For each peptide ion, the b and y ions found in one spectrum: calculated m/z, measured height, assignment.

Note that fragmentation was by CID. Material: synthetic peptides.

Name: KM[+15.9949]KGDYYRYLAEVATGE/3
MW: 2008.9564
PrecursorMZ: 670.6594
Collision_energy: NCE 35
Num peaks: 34
202.62 1 b3++
205.08 5 y2
231.13 1 b4++
276.14 2 b2
306.13 9 y3
370.18 1 b6++
377.17 7 y4
404.23 1 b3
451.71 2 b7++
461.25 2 b4
476.24 6 y5
529.76 3 b8++
576.28 6 b5
605.28 9 y6
611.29 6 b9++
636.32 9 y11++
676.31 1 y7
703.35 9 b11++
717.85 2 y12++
739.34 2 b6
767.87 35 b12++
775.36 5 y13++
803.87 8 y14++
817.41 67 b13++
852.92 100 b14++
867.92 12 y15++
902.41 2 b7
903.45 94 b15++
931.96 65 b16++
941.44 7 y16++
952.46 2 y9
1058.51 1 b8
1108.56 1 y10
1606.74 1 y14

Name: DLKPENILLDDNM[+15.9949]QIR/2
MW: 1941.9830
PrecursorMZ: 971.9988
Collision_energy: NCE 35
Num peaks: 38
288.20 1 y2
357.21 2 b3
416.26 2 y3
454.27 5 b4
462.26 1 b8++
563.30 2 y4
567.28 3 y9++
576.32 1 b10++
583.31 5 b5
633.83 1 b11++
677.34 22 y5
680.85 6 y11++
690.85 1 b12++
697.35 2 b6
745.37 1 y12++
764.37 1 b13++
792.37 28 y6
793.90 31 y13++
810.44 11 b7
828.40 1 b14++
857.94 35 y14++
907.39 27 y7
914.49 100 y15++
923.52 10 b8
1020.48 26 y8
1036.60 10 b9
1133.56 40 y9
1151.63 22 b10
1246.65 7 y10
1266.66 19 b11
1360.69 10 y11
1380.70 1 b12
1489.73 2 y12
1527.74 1 b13
1586.78 85 y13
1655.79 1 b14
1714.88 1 y14
1768.88 4 b15

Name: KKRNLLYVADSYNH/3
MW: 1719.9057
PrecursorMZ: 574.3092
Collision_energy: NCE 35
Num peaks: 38
207.15 1 b3++
217.10 1 y3++
257.20 1 b2
264.17 1 b4++
270.12 5 y2
318.12 1 y5++
320.72 3 b5++
353.64 1 y6++
377.26 49 b6++
403.18 3 y7++
413.30 3 b3
433.18 4 y3
458.79 91 b7++
484.71 4 y8++
508.32 100 b8++
520.22 30 y4
527.34 1 b4
541.25 1 y9++
543.84 55 b9++
601.36 45 b10++
635.24 46 y5
640.43 4 b5
644.87 9 b11++
706.28 91 y6
726.40 15 b12++
732.87 4 y12++
753.51 18 b6
783.43 80 b13++
796.91 33 y13++
805.35 37 y7
916.57 9 b7
968.41 24 y8
1015.64 2 b8
1081.49 1 y9
1086.68 1 b9
1194.58 1 y10
1201.71 1 b10
1288.74 1 b11

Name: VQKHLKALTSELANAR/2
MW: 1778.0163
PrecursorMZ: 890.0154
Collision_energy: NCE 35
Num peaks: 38
246.16 1 y2
356.23 3 b3
360.20 3 y3
431.22 5 y8++
431.24 5 y4
493.29 2 b4
510.32 1 b9++
523.29 1 y10++
544.32 16 y5
587.33 2 y11++
606.37 34 b5
618.36 1 b11++
643.88 3 y12++
673.36 7 y6
710.42 1 b13++
712.40 42 y13++
734.47 15 b6
760.39 19 y7
767.44 5 b14++
776.45 30 y14++
802.96 5 b15++
805.50 13 b7
840.48 4 y15++
861.44 48 y8
918.59 18 b8
974.53 47 y9
1019.64 11 b9
1045.56 100 y10
1106.67 3 b10
1173.66 93 y11
1235.71 11 b11
1286.74 51 y12
1348.79 6 b12
1419.83 4 b13
1423.80 39 y13
1533.87 2 b14
1551.90 4 y14
1604.91 10 b15